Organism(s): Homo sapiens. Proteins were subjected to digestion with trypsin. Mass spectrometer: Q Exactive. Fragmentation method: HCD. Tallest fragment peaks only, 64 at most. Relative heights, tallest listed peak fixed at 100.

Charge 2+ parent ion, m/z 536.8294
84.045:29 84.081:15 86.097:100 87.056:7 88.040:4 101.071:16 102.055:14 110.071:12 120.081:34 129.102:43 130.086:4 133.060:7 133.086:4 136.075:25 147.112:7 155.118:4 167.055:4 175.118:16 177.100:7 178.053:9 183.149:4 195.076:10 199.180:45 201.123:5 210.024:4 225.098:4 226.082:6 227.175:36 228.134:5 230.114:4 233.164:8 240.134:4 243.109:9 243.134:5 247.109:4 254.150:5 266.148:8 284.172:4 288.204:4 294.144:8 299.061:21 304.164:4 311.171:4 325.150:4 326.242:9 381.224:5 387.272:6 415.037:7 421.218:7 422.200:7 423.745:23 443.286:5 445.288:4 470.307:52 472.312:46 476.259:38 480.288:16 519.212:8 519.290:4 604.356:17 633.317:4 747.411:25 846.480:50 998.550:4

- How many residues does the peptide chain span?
  9 residues long.

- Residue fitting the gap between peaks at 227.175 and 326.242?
  Subtraction gives 99.067, which matches the residue mass of valine (V) (99.068).

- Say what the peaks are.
  84.081 imm K-NH3, 86.097 imm L/I, 120.081 imm F, 175.118 y1, 199.180 a2, 227.175 b2, 243.134 internal VE(me), 326.242 b3, 423.745 y7^2, 476.259 y4, 480.288 y8^2, 604.356 y5, 747.411 y6, 846.480 y7

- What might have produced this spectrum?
  - IIVE(me)KPFGR (90%)

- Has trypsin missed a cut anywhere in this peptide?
  It has none.

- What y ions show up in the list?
  y1, y4, y5, y6, y7 and y8.

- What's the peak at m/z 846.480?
  The identity of the m/z 846.480 peak is y7: the last 7 residues (VEKPFGR), charge 1+.

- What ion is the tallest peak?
  The peak at m/z 86.097 is the ion imm L/I, which here means the immonium ion of leucine or isoleucine.